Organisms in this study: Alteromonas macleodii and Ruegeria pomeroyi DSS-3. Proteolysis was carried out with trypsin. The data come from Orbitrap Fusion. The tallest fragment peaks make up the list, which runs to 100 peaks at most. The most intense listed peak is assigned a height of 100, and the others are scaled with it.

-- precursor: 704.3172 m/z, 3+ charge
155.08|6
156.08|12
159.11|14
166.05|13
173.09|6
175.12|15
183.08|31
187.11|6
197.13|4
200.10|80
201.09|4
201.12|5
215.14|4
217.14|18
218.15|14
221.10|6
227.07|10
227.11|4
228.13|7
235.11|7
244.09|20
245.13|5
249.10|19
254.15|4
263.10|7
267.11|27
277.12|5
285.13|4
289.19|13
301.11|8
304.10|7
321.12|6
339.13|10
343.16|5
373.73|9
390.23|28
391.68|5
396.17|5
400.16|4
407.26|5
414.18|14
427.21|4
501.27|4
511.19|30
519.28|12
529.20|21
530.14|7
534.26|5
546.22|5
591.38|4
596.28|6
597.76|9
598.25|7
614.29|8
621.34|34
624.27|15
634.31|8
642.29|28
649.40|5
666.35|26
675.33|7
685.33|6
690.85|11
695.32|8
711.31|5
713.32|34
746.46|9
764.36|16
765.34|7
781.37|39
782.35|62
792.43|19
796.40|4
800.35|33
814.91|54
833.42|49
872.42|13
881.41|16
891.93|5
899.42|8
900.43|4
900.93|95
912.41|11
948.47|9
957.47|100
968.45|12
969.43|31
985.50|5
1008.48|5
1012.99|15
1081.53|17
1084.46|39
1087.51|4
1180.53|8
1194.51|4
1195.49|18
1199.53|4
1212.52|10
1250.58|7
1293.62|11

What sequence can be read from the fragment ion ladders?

A precursor at m/z 704.3172 with charge 3+ means a neutral mass of 2109.930 Da.

From the C-terminus, the y series, with water plus one proton (19.018) as its origin:
y2 218.15: +199.13 = possibly A + K
y3 289.19: +71.04 = A
y4 390.23: +101.04 = T
y5 519.28: +129.05 = E
y6 666.35: +147.07 = F
y7 781.37: +115.02 = D
y8 912.41: +131.04 = M
y9 969.43: +57.02 = G
y10 1084.46: +115.03 = D
y11 1212.52: +128.06 = Q
From: last y ion; to: whole peptide (MH+); difference: 898.42 = an open gap

b ladder, read from the N-terminal end, beginning with a proton (1.007):
b2 267.11: +266.10 = possibly E + H
b3 414.18: +147.07 = F
b4 529.20: +115.02 = D
b5 642.29: +113.09 = L/I
b6 713.32: +71.03 = A
b7 800.35: +87.03 = S
b8 899.42: +99.07 = V
b 1199.53: +300.11 = possibly H + Y, or N + W

Reading, N- to C-terminus: [266.10 Da]FDLASVQDGMDFETA[199.13 Da] (unresolved stretches are given as masses). I and L are not distinguished.

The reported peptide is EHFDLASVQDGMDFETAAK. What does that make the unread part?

Gap 266.10 -> EH (266.102)
Gap 199.13 -> AK (199.132)
The peptide's calculated mass is 2109.931 Da.

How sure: confident, 99%
Explained peaks: y4-NH3 2+ (187.11), y2-NH3 (201.12), y2 (218.15), b2-H2O (249.10), b2 (267.11), y3 (289.19), internal-QDG (301.11), internal-DGM (304.10), internal-VQD (343.16), y4 (390.23), b7-H2O 2+ (391.68), b3-H2O (396.17), internal-HFD (400.16), b3 (414.18), y5-H2O (501.27), b4-H2O (511.19), y5 (519.28), b4 (529.20), y11-H2O 2+ (597.76), y11-NH3 2+ (598.25), a5 (614.29), b5-H2O (624.27), b5 (642.29), y6 (666.35), a6 (685.33), b6-H2O (695.32), b6 (713.32), y7 (781.37), b7-H2O (782.35), b7 (800.35), b8-H2O (881.41), b8 (899.42), y8 (912.41), y9 (969.43), y10 (1084.46), y11-H2O (1194.51), y11-NH3 (1195.49), b11 (1199.53), y11 (1212.52)